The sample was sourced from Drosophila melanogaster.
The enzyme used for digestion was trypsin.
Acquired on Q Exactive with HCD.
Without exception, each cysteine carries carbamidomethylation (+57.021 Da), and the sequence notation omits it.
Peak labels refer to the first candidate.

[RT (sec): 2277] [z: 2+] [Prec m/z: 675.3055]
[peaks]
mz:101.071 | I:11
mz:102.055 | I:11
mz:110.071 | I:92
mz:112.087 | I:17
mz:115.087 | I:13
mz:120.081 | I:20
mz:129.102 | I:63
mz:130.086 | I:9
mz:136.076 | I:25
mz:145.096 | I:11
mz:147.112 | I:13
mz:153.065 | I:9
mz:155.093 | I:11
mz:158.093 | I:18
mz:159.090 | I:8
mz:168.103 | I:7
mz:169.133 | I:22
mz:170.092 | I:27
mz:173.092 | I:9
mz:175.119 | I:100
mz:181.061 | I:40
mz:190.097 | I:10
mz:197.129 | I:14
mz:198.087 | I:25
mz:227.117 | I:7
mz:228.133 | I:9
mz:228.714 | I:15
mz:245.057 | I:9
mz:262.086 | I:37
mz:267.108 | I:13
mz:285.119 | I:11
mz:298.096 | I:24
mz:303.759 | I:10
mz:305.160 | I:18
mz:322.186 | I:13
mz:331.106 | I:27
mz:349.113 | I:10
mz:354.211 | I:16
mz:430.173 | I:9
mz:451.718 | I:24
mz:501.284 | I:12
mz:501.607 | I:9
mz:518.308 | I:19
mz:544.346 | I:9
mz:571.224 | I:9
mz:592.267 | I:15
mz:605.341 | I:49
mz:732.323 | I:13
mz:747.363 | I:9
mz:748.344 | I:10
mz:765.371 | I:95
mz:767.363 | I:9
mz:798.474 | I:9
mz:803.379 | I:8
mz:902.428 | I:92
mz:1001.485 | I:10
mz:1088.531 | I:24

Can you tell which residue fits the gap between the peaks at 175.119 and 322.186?
The separation is 147.067, consistent with phenylalanine (F) at residue mass 147.068.

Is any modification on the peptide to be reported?
Yes. Present: oxidation on M2.

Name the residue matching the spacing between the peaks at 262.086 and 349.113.
Measured gap 87.027 versus residue mass 87.032: a match to serine (S).

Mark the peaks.
y1 +R 175.119, y2 +F 322.186, y4 +PV 518.308, y5 +S 605.341, y6 +C 765.371, y7 +H 902.428, y7++ 451.718, y9 +SV 1088.531, b2 +NM[Oxidation] 262.086, b3 +S 349.113, y1-NH3 158.093, y2-NH3 305.160, y4-NH3 501.284, y6-H2O 747.363, y6-NH3 748.344, b2-CH4SO 198.087, b2-NH3 245.057, b3-CH4SO 285.119, b3-H2O 331.106, b4-H2O 430.173, internal PV-CO 169.133, internal PV 197.129, internal HC 298.096, Imm-H 110.071, Imm-R-NH3 112.087, Imm-F 120.081

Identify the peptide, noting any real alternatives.
NM[Oxidation]SVHCSPVFR
Probability correct: 99%

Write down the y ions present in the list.
y1, y2, y4, y5, y6, y7 and y9.